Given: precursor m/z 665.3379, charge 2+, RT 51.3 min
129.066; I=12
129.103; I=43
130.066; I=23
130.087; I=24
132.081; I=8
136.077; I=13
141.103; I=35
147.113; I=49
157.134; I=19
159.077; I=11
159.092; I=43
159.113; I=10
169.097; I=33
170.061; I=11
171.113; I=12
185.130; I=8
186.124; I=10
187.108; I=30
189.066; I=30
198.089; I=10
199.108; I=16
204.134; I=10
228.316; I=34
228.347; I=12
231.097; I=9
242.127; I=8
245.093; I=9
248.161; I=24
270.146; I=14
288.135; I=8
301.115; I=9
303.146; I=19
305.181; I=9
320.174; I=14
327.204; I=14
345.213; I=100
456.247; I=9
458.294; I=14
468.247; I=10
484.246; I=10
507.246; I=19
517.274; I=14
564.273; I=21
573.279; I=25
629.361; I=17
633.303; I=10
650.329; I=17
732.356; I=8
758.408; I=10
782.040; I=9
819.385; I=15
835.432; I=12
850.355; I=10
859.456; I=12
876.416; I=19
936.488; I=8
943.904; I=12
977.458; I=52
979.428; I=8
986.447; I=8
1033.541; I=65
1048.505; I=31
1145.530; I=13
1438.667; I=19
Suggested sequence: ALPATGSYTYTGK, probability 99%
Modified residues: none
Explained intensity: 35%
Bond coverage: 10 of 12
Taxon: Kingella kingae
Specificity: one end was not made by the enzyme
Marked peaks:
129.066; I=12 (unknown)
129.103; I=43 (y1-H2O)
130.066; I=23 (unknown)
130.087; I=24 (y1-NH3)
132.081; I=8 (unknown)
136.077; I=13 (imm Y)
141.103; I=35 (unknown)
147.113; I=49 (y1)
157.134; I=19 (a2)
159.077; I=11 (unknown)
159.092; I=43 (unknown)
159.113; I=10 (unknown)
169.097; I=33 (unknown)
170.061; I=11 (unknown)
171.113; I=12 (unknown)
185.130; I=8 (b2)
186.124; I=10 (y2-H2O)
187.108; I=30 (y2-NH3)
189.066; I=30 (unknown)
198.089; I=10 (unknown)
199.108; I=16 (unknown)
204.134; I=10 (y2)
228.316; I=34 (unknown)
228.347; I=12 (unknown)
231.097; I=9 (unknown)
242.127; I=8 (unknown)
245.093; I=9 (unknown)
248.161; I=24 (unknown)
270.146; I=14 (internal PAT)
288.135; I=8 (unknown)
301.115; I=9 (unknown)
303.146; I=19 (unknown)
305.181; I=9 (y3)
320.174; I=14 (unknown)
327.204; I=14 (unknown)
345.213; I=100 (unknown)
456.247; I=9 (unknown)
458.294; I=14 (unknown)
468.247; I=10 (y4)
484.246; I=10 (unknown)
507.246; I=19 (unknown)
517.274; I=14 (unknown)
564.273; I=21 (y11-H2O++)
573.279; I=25 (y11++)
629.361; I=17 (unknown)
633.303; I=10 (unknown)
650.329; I=17 (unknown)
732.356; I=8 (y6)
758.408; I=10 (unknown)
782.040; I=9 (unknown)
819.385; I=15 (y7)
835.432; I=12 (unknown)
850.355; I=10 (unknown)
859.456; I=12 (unknown)
876.416; I=19 (y8)
936.488; I=8 (unknown)
943.904; I=12 (unknown)
977.458; I=52 (y9)
979.428; I=8 (unknown)
986.447; I=8 (unknown)
1033.541; I=65 (unknown)
1048.505; I=31 (y10)
1145.530; I=13 (y11)
1438.667; I=19 (unknown)

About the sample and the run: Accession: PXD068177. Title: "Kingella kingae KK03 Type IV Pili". Organism: Kingella kingae PYKK081. Sample details: strain: KK03; genotype: wild type; material: purified type IV pili; medium: chocolate agar. The proteins had been digested by trypsin. Acquired on Orbitrap Exploris 480.